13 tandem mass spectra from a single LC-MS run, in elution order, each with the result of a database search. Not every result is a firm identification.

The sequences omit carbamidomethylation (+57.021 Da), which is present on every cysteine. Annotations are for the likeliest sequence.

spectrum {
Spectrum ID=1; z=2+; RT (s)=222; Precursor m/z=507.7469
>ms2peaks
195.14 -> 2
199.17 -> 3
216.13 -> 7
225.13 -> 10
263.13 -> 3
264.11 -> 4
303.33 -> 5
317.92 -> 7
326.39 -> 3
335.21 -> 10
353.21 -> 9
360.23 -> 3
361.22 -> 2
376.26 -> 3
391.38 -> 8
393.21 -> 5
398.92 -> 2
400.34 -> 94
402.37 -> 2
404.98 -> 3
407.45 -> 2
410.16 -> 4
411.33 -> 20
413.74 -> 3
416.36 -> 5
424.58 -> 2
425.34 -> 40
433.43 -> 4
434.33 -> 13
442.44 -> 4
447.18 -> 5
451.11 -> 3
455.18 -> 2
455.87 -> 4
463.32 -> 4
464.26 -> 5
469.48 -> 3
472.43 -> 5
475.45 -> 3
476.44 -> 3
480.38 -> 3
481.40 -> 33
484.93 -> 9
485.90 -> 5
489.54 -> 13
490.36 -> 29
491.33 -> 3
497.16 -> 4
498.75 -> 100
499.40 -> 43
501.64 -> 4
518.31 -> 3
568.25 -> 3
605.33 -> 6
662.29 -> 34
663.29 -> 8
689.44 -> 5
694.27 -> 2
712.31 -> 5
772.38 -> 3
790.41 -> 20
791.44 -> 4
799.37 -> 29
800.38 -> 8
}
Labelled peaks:
y6: 689.44
y7: 790.41
b2: 225.13
b6: 712.31
y7-18: 772.38
b6-18: 694.27
precursor-18^2+: 498.75
y7 isotope: 791.44
Putative peptide: SHTKEENGL [strong]
Calculated mass: 1013.4778 Da; Species: Homo sapiens; Observed mass: 1013.479 Da

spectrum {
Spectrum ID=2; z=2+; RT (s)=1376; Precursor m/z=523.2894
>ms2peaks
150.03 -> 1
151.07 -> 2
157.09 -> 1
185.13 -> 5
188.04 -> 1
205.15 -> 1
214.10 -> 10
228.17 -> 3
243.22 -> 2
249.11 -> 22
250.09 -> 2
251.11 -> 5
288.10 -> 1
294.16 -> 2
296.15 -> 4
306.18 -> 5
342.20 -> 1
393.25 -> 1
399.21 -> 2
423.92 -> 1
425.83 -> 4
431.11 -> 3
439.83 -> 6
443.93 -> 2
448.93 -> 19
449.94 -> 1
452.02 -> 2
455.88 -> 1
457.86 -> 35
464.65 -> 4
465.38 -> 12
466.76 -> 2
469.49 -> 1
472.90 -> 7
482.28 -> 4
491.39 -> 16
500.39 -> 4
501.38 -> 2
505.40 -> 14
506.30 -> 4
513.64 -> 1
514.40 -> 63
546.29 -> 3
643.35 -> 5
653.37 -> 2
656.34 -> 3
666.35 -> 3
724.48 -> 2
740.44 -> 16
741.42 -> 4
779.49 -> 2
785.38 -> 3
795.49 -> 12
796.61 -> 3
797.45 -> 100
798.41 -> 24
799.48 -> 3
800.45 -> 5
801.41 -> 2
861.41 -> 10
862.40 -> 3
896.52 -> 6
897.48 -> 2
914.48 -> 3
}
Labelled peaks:
y1: 150.03
y2: 251.11
y9: 861.41
b2: 185.13
b7: 653.37
b8: 724.48
b9: 795.49
b10: 896.52
b10^2+: 448.93
y10-18: 914.48
y10-18^2+: 457.86
precursor-18^2+: 514.40
b9 isotope: 796.61
y9 isotope: 862.40
b10 isotope: 897.48
Putative peptide: IASGKPVAATM [very strong]
Calculated mass: 1044.5638 Da; Species: Homo sapiens; Observed mass: 1044.564 Da

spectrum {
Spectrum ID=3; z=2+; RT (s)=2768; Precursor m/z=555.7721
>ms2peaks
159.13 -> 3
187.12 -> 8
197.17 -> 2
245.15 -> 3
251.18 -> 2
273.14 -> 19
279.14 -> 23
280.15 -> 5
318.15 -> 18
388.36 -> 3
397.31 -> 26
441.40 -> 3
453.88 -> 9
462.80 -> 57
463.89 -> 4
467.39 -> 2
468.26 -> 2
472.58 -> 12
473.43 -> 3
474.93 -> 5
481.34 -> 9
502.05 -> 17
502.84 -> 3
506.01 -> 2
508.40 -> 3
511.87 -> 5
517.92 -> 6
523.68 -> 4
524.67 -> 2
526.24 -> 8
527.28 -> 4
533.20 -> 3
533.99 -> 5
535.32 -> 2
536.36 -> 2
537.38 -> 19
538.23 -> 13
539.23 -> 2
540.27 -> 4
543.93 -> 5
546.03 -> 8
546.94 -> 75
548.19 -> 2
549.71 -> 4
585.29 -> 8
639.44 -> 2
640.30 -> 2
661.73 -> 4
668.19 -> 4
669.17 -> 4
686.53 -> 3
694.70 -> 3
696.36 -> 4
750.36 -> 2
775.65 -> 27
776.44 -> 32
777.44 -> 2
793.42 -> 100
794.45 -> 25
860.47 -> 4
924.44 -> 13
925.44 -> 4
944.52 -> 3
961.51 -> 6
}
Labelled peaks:
y2: 251.18
y4: 526.24
y5: 639.44
y7: 793.42
y8: 924.44
y8^2+: 462.80
b2: 187.12
b3: 318.15
b6: 585.29
b8: 860.47
b9: 961.51
b9^2+: 481.34
y7-17: 776.44
y8-18^2+: 453.88
b9-17: 944.52
a2: 159.13
y7^2+ or b4-18: 397.31
precursor-18^2+: 546.94
y4 isotope: 527.28
y7-17 isotope: 777.44
y7 isotope: 794.45
y8 isotope: 925.44
Putative peptide: SVMPGLKM[+15.9949]TM [very strong]
Calculated mass: 1109.5283 Da; Species: Homo sapiens; Observed mass: 1109.530 Da

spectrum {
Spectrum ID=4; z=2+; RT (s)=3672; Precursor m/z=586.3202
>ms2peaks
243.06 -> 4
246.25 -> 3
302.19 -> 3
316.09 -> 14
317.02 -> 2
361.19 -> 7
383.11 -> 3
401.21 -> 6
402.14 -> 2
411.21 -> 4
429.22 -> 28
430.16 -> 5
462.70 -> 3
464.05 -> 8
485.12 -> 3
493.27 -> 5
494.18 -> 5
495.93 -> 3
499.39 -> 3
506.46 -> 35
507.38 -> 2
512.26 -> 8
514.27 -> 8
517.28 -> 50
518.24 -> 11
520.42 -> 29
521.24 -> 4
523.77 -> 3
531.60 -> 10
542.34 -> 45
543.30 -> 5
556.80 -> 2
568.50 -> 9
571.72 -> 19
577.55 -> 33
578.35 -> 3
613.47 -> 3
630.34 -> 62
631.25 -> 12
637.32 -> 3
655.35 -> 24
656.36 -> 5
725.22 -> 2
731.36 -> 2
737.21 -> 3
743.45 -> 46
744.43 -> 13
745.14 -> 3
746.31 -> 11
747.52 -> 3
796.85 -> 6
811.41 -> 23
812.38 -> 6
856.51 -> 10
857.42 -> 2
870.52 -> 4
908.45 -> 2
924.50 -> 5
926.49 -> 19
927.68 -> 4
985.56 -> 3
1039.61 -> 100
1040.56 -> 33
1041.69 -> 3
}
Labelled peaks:
y2: 246.25
y3: 361.19
y4: 517.28
y5: 630.34
y6: 743.45
y7: 856.51
y8: 985.56
y8^2+: 493.27
b3: 316.09
b4: 429.22
b5: 542.34
b6: 655.35
b7: 811.41
b8: 926.49
b9: 1039.61
b9^2+: 520.42
b4-18: 411.21
b6-18: 637.32
b8-18: 908.45
a4: 401.21
a5: 514.27
precursor-18^2+: 577.55
b4 isotope: 430.16
y4 isotope: 518.24
b5 isotope: 543.30
y5 isotope: 631.25
b6 isotope: 656.36
y6 isotope: 744.43
b7 isotope: 812.38
y7 isotope: 857.42
b8 isotope: 927.68
b9 isotope: 1040.56
Putative peptide: ADEIIIRDLN [very strong]
Calculated mass: 1170.6245 Da; Species: Homo sapiens; Observed mass: 1170.626 Da

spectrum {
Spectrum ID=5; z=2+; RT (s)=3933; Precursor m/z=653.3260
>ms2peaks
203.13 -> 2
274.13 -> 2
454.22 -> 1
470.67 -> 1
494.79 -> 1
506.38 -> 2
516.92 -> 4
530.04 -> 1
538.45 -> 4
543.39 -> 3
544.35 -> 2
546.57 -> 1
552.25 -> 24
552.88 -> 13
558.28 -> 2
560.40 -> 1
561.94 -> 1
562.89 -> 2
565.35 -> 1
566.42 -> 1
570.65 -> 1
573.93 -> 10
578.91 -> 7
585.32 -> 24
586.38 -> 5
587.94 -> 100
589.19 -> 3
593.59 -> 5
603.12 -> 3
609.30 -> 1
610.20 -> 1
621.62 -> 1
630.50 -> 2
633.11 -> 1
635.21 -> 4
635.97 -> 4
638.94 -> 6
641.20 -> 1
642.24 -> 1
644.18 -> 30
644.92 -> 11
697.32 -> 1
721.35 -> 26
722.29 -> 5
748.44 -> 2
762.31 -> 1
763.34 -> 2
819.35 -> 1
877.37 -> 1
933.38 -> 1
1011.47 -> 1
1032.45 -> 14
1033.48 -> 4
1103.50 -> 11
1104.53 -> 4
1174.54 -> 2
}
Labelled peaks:
y2: 203.13
y6: 585.32
b6: 558.28
b7: 721.35
b9: 933.38
b11: 1103.50
b11^2+: 552.25
b12: 1174.54
b12^2+: 587.94
b10 or y10: 1032.45
precursor-18^2+: 644.18
y6 isotope: 586.38
b7 isotope: 722.29
b11 isotope: 1104.53
Putative peptide: N[+0.9840]ASGRAYPDVAAL [strong]
Calculated mass: 1304.6361 Da; Species: Homo sapiens; Observed mass: 1304.637 Da

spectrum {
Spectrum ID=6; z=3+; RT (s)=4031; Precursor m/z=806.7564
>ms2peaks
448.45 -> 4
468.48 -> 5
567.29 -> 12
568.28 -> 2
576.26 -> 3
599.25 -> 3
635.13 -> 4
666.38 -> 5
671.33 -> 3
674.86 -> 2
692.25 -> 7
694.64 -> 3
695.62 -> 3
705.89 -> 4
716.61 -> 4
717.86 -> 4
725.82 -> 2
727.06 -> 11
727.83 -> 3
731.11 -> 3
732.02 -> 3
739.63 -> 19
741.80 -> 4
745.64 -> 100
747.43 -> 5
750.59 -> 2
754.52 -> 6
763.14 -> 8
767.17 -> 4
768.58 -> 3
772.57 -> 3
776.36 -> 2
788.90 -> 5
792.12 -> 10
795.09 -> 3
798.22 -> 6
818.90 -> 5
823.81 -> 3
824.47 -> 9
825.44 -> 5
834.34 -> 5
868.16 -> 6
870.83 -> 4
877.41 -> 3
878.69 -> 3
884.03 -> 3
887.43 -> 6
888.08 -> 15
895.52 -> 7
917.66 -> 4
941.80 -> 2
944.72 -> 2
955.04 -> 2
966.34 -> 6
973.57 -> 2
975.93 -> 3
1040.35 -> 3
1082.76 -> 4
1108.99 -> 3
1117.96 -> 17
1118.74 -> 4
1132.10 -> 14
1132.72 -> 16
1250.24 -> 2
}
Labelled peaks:
y5: 567.29
y6: 666.38
y8: 824.47
y9: 895.52
y12^2+: 576.26
y16^2+: 818.90
y17^2+: 887.43
y21^2+: 1117.96
y21^3+: 745.64
b13^2+: 727.06
b22^2+: 1132.10
y5 isotope: 568.28
y8 isotope: 825.44
Putative peptide: LAPSYIHEVQENAAAGTVVGRVH [very strong]
Calculated mass: 2417.2452 Da; Species: Homo sapiens; Observed mass: 2417.247 Da

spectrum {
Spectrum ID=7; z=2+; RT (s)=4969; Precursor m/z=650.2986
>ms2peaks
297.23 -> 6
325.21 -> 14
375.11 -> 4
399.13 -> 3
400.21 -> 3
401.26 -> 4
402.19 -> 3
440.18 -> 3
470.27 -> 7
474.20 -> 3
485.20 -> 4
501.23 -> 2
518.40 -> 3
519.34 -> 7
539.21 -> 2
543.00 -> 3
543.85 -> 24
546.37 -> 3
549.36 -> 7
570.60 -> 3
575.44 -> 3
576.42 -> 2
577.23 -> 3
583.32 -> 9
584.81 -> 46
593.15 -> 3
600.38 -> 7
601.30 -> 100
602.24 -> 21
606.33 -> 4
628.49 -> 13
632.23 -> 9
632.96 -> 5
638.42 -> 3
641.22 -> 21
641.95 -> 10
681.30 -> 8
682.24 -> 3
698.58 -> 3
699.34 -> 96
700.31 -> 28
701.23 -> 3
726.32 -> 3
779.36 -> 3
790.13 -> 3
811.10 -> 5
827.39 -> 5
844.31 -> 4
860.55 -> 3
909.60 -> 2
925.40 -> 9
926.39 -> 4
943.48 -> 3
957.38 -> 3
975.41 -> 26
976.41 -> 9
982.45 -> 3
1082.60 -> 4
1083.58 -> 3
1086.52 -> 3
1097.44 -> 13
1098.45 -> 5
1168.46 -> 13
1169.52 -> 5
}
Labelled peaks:
y4: 375.11
y6: 601.30
y7: 700.31
y9: 975.41
b4: 325.21
b5: 440.18
b6: 600.38
b7: 699.34
b9: 925.40
b10: 982.45
b11: 1097.44
b12: 1168.46
y6-18: 583.32
y9-18: 957.38
b7-18: 681.30
a4: 297.23
precursor-18^2+: 641.22
y6 isotope: 602.24
b7-18 isotope: 682.24
y7 isotope: 701.23
b9 isotope: 926.39
y9 isotope: 976.41
b11 isotope: 1098.45
b12 isotope: 1169.52
Putative peptide: GPGLDCVPEGDAL [very strong]
Calculated mass: 1298.5813 Da; Species: Homo sapiens; Observed mass: 1298.583 Da

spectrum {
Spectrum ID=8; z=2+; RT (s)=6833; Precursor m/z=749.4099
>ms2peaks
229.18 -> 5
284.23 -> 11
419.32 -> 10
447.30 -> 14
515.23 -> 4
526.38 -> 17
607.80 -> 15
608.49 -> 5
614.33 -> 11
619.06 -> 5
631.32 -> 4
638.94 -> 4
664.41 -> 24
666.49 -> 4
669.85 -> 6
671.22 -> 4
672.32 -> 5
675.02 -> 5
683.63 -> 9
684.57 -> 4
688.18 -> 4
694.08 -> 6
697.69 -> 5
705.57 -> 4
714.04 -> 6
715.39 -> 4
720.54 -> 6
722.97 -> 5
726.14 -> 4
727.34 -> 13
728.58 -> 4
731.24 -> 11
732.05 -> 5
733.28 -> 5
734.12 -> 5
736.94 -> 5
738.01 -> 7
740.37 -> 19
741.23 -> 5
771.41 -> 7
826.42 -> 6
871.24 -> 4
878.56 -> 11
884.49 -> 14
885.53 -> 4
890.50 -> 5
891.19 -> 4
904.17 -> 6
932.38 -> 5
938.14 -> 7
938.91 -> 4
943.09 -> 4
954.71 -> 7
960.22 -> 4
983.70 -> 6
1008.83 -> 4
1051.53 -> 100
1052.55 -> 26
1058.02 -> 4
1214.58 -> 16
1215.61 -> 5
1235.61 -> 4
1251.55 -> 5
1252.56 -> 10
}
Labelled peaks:
y4: 515.23
y5: 614.33
y6: 727.34
y7: 826.42
y9: 1051.53
y10: 1214.58
y10^2+: 607.80
y11^2+: 664.41
y12^2+: 714.04
b3: 284.23
b4: 447.30
b6: 672.32
b7: 771.41
b8: 884.49
b9: 983.70
b11: 1235.61
a4: 419.32
b5-18 or y9^2+: 526.38
precursor-18^2+: 740.37
b8 isotope: 885.53
y9 isotope: 1052.55
y10 isotope: 1215.61
Putative peptide: AVLYPQVIVDHPF [very strong]
Calculated mass: 1496.8028 Da; Species: Homo sapiens; Observed mass: 1496.805 Da

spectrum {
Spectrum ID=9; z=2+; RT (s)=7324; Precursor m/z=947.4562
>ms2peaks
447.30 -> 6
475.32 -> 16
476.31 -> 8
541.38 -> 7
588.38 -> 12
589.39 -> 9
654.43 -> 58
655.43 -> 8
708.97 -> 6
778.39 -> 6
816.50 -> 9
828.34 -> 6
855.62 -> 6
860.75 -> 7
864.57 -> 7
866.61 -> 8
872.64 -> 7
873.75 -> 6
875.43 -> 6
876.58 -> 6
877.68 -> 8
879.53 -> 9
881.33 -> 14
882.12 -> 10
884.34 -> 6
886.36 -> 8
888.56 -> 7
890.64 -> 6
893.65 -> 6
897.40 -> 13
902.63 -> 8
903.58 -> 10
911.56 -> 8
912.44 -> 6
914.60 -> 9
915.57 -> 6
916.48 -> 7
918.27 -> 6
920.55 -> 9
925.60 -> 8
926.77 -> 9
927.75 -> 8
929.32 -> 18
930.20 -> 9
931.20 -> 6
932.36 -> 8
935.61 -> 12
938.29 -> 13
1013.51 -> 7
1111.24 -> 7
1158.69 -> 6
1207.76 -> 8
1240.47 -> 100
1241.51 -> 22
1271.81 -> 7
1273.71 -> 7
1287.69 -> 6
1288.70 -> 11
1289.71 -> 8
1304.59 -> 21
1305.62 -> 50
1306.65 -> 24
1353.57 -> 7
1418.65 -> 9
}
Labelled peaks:
y8: 881.33
y11: 1240.47
y12: 1353.57
b5: 541.38
b6: 654.43
b8: 866.61
b9: 1013.51
precursor-18^2+: 938.29
b6 isotope: 655.43
y11 isotope: 1241.51
Putative peptide: LDKIAIPDFGTGAM[+15.9949]ENW [strong]
Calculated mass: 1892.8979 Da; Species: Homo sapiens; Observed mass: 1892.898 Da

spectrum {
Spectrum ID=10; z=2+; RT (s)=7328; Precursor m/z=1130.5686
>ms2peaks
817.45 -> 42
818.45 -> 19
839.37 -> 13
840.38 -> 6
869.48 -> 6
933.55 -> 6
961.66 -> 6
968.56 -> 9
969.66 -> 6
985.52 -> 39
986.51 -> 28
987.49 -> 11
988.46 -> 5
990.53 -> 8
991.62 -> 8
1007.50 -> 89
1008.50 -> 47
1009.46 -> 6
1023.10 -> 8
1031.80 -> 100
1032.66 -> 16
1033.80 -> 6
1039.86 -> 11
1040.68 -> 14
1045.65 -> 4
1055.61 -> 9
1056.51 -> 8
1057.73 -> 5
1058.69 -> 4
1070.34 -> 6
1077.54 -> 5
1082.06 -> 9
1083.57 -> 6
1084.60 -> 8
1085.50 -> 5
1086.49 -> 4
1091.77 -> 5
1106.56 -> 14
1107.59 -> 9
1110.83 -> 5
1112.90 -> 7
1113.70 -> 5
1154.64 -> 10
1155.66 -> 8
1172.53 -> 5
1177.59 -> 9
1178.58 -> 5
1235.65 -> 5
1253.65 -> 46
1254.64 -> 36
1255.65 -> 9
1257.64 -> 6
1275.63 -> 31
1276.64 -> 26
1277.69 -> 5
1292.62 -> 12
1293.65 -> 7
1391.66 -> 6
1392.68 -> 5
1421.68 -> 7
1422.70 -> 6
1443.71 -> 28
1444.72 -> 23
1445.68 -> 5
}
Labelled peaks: none
Putative peptide: none found
Observed mass: 2259.123 Da

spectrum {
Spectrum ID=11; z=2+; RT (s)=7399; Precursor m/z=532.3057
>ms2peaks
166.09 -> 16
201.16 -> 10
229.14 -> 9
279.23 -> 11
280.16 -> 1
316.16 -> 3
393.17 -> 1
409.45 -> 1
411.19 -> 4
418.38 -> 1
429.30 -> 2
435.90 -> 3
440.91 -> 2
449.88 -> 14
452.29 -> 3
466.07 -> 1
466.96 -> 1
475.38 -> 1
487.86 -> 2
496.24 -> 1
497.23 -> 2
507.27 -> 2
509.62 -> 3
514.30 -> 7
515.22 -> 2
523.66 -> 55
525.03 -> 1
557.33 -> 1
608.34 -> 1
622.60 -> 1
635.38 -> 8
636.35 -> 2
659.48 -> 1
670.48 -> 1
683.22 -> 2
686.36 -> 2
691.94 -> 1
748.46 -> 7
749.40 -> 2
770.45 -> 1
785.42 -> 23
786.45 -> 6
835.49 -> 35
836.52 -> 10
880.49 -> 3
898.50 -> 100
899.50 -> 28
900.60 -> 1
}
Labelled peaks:
y1: 166.09
y2: 279.23
y5: 635.38
y6: 748.46
y7: 835.49
b2: 229.14
b3: 316.16
b4: 429.30
b7: 785.42
b8: 898.50
b8^2+: 449.88
b4-18: 411.19
b8-18: 880.49
a2: 201.16
precursor-18^2+: 523.66
y5 isotope: 636.35
y6 isotope: 749.40
b7 isotope: 786.45
y7 isotope: 836.52
b8 isotope: 899.50
Putative peptide: N[+0.9840]LSLKEVLF [very strong]
Calculated mass: 1062.5961 Da; Species: Homo sapiens; Observed mass: 1062.597 Da

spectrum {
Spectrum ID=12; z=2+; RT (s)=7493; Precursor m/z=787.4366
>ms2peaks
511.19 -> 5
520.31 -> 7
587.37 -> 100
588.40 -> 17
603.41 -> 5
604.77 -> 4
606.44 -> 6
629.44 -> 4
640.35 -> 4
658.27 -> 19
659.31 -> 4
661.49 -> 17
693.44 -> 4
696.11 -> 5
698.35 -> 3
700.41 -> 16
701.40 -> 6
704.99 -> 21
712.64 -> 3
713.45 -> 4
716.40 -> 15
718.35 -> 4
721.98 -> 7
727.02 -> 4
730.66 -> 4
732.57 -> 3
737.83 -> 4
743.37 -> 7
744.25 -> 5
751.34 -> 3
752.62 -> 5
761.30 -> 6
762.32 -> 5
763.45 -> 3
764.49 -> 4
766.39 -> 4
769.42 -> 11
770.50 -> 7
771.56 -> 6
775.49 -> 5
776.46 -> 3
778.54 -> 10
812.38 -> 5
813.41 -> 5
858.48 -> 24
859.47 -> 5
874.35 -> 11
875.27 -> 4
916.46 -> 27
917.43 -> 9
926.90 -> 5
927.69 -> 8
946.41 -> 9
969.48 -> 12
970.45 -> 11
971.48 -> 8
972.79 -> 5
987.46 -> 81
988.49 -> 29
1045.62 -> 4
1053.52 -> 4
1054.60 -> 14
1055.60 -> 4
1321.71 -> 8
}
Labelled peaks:
y5: 520.31
y8: 858.48
b6: 716.40
b7: 813.41
b9: 1054.60
b12: 1321.71
b12^2+: 661.49
b13^2+: 704.99
y7-18: 743.37
b6-18: 698.35
precursor-18^2+: 778.54
y8 isotope: 859.47
b9 isotope: 1055.60
Putative peptide: ILCSEIPKLPAVSF [very strong]
Calculated mass: 1572.8586 Da; Species: Homo sapiens; Observed mass: 1572.859 Da

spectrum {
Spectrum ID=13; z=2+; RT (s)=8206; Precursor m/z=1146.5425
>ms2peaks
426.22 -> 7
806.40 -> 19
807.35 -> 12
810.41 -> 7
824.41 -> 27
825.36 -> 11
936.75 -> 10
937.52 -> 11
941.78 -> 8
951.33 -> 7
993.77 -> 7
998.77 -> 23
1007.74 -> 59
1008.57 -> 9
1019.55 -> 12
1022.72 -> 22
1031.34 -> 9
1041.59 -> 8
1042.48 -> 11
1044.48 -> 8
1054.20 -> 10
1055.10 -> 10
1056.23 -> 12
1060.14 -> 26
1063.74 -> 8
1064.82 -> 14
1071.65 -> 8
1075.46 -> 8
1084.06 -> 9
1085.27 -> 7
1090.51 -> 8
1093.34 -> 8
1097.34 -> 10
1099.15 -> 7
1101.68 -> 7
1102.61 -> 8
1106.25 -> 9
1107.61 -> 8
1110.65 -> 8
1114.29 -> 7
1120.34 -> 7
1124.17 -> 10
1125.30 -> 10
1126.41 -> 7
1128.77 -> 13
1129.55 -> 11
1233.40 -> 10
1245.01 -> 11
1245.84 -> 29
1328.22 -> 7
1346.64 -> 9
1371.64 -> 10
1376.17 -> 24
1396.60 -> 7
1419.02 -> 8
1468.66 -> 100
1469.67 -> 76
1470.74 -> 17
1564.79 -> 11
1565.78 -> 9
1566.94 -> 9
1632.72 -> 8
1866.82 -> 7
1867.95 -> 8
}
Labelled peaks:
y3: 426.22
y6: 810.41
y11: 1371.64
y12: 1468.66
b7: 824.41
b16: 1866.82
b17^2+: 1007.74
b18^2+: 1056.23
b7-18: 806.40
b9-17: 1019.55
b7-18 isotope: 807.35
b7 isotope: 825.36
y12 isotope: 1469.67
b16 isotope: 1867.95
Putative peptide: AIFLDTYPN[+0.9840]DETTERVFPY [moderate]
Observed mass: 2291.070 Da

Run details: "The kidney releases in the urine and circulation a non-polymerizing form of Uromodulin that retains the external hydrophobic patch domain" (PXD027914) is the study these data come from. The specimen is from Homo sapiens. The sample: method: Orbitrap Fusion Lumos, chymotrypsin digest, CID. Enzymatic digestion was performed using chymotrypsin. Fragmentation = CID. Fragment tolerance: 0.5 m/z.